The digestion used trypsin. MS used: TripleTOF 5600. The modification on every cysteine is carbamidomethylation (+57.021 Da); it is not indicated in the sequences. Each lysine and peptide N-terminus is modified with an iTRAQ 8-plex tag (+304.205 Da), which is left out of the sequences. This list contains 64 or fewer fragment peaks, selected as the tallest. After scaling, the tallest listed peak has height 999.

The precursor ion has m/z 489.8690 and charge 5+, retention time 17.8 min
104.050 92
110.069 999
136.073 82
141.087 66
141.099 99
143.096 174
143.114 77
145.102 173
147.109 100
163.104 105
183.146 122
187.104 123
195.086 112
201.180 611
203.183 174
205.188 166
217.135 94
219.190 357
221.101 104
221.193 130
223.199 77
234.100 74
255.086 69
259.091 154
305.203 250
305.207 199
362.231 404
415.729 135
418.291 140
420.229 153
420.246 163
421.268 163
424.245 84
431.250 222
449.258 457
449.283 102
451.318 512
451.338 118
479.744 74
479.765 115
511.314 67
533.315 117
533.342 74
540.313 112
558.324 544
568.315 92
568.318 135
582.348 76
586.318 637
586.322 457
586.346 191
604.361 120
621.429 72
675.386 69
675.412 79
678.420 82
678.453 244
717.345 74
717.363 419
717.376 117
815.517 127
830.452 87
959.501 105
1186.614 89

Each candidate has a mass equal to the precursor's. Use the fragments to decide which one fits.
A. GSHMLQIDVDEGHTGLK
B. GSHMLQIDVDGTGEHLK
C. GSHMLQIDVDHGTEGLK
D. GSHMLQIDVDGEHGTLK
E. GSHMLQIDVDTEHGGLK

GSHMLQIDVDTEHGGLK, option E.

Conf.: very high
Peak identities: 110.07 is immonium H, 195.09 is int. HG, 362.23 is b1, 415.73 is b5 2+, 421.27 is a2, 431.25 is b2-H2O, 449.26 is b2, 451.32 is y1, 479.77 is b6 2+, 558.32 is a3, 568.32 is b3-H2O, 586.32 is b3, 621.43 is y3, 678.45 is y4, 717.36 is b4, 815.52 is y5, 830.45 is b5, 1186.61 is b8